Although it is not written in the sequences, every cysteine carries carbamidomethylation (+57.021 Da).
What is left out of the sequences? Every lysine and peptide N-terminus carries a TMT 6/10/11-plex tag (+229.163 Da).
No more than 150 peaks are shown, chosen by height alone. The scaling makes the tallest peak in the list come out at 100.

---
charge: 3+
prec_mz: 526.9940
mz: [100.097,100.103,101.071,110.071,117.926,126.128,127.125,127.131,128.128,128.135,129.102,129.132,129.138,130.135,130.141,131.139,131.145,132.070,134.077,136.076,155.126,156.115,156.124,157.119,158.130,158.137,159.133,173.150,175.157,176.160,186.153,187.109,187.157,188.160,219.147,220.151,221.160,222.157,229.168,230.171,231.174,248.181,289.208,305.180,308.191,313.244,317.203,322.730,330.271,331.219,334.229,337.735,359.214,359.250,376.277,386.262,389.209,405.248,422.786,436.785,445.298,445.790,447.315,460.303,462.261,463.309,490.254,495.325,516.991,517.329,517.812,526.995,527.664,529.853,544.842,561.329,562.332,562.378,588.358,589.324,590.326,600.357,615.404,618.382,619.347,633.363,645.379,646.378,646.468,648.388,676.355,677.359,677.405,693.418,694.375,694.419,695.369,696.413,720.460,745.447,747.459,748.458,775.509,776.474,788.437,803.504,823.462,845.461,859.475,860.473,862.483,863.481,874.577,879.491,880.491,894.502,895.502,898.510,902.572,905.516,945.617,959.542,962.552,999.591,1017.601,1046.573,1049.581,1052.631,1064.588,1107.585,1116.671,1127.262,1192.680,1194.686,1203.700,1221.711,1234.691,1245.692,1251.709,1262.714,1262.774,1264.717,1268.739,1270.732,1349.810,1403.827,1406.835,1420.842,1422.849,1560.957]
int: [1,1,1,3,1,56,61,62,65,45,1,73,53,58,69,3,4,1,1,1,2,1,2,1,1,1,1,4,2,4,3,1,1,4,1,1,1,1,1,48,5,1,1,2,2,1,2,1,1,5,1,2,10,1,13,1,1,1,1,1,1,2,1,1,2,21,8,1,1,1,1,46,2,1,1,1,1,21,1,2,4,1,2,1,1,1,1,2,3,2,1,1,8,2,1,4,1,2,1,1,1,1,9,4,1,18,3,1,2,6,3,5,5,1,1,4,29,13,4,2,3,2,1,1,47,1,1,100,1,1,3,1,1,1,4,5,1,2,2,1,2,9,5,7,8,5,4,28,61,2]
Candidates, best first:
1) SKEVDVSK (confidence 99%)
Modifications: only the fixed ones | Elemental formula: C61[13C]12H126N13[15N]3O21 | From protein: Small kinetochore-associated protein (KNSTRN, Q9Y448) | Protein positions: 117-124 | Precursor neutral mass: 1577.960 Da | Residues the ladder does not order: none
Ions assigned:
  376.277 y(1)
  463.309 y(2)
  562.378 y(3)
  677.405 y(4)
  776.474 y(5)
  905.516 y(6)
  1262.774 y(7)
  317.203 b(1)
  337.735 b(2)^2
  803.504 b(3)
  902.572 b(4)
  1017.601 b(5)
  1116.671 b(6)
  1203.700 b(7)
  359.250 y(1)-NH3
  445.298 y(2)-H2O
  999.591 b(5)-H2O
  289.208 a(1)
  646.468 a(2)
  775.509 a(3)
  874.577 a(4)
  526.995 precursor^3
  230.171 cleaved tag
  126.128 tag reporter
  127.125 tag reporter
  127.131 tag reporter
  128.128 tag reporter
  128.135 tag reporter
  129.132 tag reporter
  129.138 tag reporter
  130.135 tag reporter
  130.141 tag reporter
  131.139 tag reporter
  131.145 tag reporter
  231.174 cleaved tag M+1

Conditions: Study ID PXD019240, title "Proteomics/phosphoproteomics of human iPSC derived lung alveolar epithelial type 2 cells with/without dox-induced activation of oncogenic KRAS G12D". Source species: Homo sapiens. Sample conditions: strain: iPSC line with NKX2-1 GFP and SFTPC tdTomato reporters; material: iPSC-derived alveolar epithelial type 2 cells; genotype: doxycycline-inducible KRAS G12D in AAVS1; extract: whole proteome; tmt mix: doxycycline vs vehicle. The sample was digested using trypsin. The data come from Q Exactive HF-X. Peaks come from MaxQuant's processed lists, in which most multiply charged fragments are given as 1+.